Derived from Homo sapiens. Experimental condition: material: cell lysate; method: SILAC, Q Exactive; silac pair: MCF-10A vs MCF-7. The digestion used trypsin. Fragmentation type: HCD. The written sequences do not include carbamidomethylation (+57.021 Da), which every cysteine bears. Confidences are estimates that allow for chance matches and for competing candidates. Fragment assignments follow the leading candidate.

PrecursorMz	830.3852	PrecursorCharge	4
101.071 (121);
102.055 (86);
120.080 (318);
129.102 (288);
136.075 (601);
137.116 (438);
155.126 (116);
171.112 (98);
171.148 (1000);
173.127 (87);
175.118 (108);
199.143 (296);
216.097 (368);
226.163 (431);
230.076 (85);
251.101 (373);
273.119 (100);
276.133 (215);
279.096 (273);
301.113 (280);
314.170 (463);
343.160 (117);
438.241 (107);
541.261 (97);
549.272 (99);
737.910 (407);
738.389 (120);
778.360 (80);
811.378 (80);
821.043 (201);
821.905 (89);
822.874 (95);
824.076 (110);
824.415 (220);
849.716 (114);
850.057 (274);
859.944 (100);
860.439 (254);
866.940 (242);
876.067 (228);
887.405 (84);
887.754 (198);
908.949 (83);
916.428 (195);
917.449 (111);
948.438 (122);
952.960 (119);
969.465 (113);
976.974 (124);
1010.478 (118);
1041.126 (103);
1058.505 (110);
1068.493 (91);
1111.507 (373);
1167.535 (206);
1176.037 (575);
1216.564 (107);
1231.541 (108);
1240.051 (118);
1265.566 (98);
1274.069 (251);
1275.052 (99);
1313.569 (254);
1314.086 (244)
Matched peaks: 101.071 [imm Q]; 102.055 [imm E]; 120.080 [imm F]; 136.075 [imm Y]; 171.148 [a2]; 175.118 [y1]; 199.143 [b2]; 216.097 [internal SQ]; 251.101 [internal YS]; 276.133 [internal QF]; 279.096 [internal DY]; 314.170 [b3]; 737.910 [y13++]; 859.944 [y15++]; 860.439 [y15++ isotope]; 876.067 [y23+++]; 908.949 [y16-NH3++]; 917.449 [y16++]; 952.960 [y17++]; 1010.478 [y18++]; 1111.507 [y20++]; 1167.535 [y21-NH3++]; 1176.037 [y21++]; 1231.541 [y22-NH3++]; 1240.051 [y22++]
Best match: VVDYSQFQESDDADEDYGRDSGPPTKKIR with an M+1 precursor
Confidence in the match: strong, 90%
Modified residues: none; Protein's organism: Homo sapiens